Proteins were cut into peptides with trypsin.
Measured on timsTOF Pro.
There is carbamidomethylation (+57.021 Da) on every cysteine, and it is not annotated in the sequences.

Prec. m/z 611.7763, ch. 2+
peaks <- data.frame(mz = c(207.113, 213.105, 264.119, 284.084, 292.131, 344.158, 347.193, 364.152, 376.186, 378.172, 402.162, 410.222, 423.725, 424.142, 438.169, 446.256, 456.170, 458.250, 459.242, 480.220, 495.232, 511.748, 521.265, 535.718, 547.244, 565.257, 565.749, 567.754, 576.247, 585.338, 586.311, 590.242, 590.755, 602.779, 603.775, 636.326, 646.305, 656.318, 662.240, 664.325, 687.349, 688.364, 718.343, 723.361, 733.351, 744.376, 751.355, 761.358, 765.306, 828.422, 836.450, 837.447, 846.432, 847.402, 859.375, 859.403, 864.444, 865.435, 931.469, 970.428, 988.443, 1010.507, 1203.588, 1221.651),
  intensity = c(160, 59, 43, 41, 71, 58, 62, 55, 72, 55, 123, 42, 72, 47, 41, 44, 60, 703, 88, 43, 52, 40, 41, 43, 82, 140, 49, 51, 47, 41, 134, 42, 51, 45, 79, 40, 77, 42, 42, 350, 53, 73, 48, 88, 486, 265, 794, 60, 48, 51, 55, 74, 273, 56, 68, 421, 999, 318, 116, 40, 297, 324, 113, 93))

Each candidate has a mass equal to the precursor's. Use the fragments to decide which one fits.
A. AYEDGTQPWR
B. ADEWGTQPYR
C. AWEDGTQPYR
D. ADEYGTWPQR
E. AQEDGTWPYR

It's A: AYEDGTQPWR.

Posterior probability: 0.99
Explained peaks: 458.250: y3, 586.311: y4, 687.349: y5, 744.376: y6, 859.403: y7, 988.443: y8, 364.152: b3, 765.306: b7, 970.428: y8-H2O, 567.754: y9-NH3^2+, 207.113: a2, 602.779: precursor-H2O^2+, 402.162: DGTQ internal